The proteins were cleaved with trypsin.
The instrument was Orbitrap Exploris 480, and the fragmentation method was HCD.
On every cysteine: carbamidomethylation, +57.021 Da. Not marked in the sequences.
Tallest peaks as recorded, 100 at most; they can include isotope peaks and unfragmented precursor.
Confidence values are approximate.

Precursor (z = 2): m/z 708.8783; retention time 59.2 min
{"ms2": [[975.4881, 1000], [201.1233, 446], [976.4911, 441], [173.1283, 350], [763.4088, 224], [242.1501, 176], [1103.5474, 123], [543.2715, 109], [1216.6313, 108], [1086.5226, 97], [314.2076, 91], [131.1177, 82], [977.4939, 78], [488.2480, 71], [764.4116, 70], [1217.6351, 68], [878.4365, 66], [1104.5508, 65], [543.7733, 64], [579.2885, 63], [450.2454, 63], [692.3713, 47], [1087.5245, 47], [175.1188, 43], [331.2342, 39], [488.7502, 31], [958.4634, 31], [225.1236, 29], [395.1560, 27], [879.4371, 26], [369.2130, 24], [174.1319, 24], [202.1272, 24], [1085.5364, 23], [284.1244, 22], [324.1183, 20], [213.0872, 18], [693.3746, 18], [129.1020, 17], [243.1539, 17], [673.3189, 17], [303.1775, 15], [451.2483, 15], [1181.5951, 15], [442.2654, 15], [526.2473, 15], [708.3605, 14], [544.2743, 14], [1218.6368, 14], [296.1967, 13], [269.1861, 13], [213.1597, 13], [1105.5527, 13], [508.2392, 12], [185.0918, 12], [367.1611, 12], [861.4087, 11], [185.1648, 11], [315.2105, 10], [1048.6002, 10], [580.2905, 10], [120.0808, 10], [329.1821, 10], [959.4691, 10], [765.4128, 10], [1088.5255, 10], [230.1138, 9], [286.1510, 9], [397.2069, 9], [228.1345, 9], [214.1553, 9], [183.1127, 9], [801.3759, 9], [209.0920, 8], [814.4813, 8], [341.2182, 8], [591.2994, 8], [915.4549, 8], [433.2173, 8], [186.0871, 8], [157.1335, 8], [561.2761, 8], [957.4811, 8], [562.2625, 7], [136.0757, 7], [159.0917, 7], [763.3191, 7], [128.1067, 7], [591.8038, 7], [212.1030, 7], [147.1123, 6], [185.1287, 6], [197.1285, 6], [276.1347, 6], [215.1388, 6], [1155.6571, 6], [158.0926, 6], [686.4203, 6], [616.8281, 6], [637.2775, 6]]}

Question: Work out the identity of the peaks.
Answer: 175.1188 [y1]; 303.1775 [y2]; 450.2454 [y3]; 579.2885 [y4]; 692.3713 [y5]; 763.4088 [y6]; 878.4365 [y7]; 975.4881 [y8]; 488.2480 [y8(2+)]; 1103.5474 [y9]; 1216.6313 [y10]; 201.1233 [b2]; 314.2076 [b3]; 442.2654 [b4]; 158.0926 [y1-NH3]; 286.1510 [y2-NH3]; 433.2173 [y3-NH3]; 561.2761 [y4-H2O]; 562.2625 [y4-NH3]; 861.4087 [y7-NH3]; 957.4811 [y8-H2O]; 958.4634 [y8-NH3]; 1085.5364 [y9-H2O]; 1086.5226 [y9-NH3]; 543.2715 [y9-H2O(2+)]; 183.1127 [b2-H2O]; 296.1967 [b3-H2O]; 173.1283 [a2]; 157.1335 [int. AL-CO]; 185.0918 [int. PD-CO]; 185.1287 [int. AL]; 185.1648 [int. VI-CO]; 213.0872 [int. PD]; 213.1597 [int. VI]; 214.1553 [int. IQ-CO]; 242.1501 [int. IQ]; 276.1347 [int. FQ]; 284.1244 [int. PDA]; 341.2182 [int. VIQ]; 397.2069 [int. PDAL]; 526.2473 [int. PDALE]; 673.3189 [int. PDALEF]; 120.0808 [imm. F]; 174.1319 [a2 isotope]; 202.1272 [b2 isotope]; 243.1539 [int. IQ isotope]; 315.2105 [b3 isotope]; 451.2483 [y3 isotope]; 488.7502 [y8(2+) isotope]; 543.7733 [y9-H2O(2+) isotope]; 544.2743 [y9-H2O(2+) 2nd isotope]; 580.2905 [y4 isotope]; 693.3746 [y5 isotope]; 764.4116 [y6 isotope]; 765.4128 [y6 2nd isotope]; 879.4371 [y7 isotope]; 959.4691 [y8-NH3 isotope]; 976.4911 [y8 isotope]; 977.4939 [y8 2nd isotope]; 1087.5245 [y9-NH3 isotope]; 1088.5255 [y9-NH3 2nd isotope]; 1104.5508 [y9 isotope]; 1105.5527 [y9 2nd isotope]; 1217.6351 [y10 isotope]; 1218.6368 [y10 2nd isotope]

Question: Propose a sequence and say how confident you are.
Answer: TVIQPDALEFQR, probability 0.99

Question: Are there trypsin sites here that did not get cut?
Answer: It has none.

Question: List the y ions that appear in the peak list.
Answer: y1, y2, y3, y4, y5, y6, y7, y8, y9 and y10.

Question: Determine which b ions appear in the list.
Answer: b2, b3 and b4.

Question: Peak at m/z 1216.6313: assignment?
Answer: m/z 1216.6313 is assigned as y10, that is, the last 10 residues (IQPDALEFQR), charge 1+.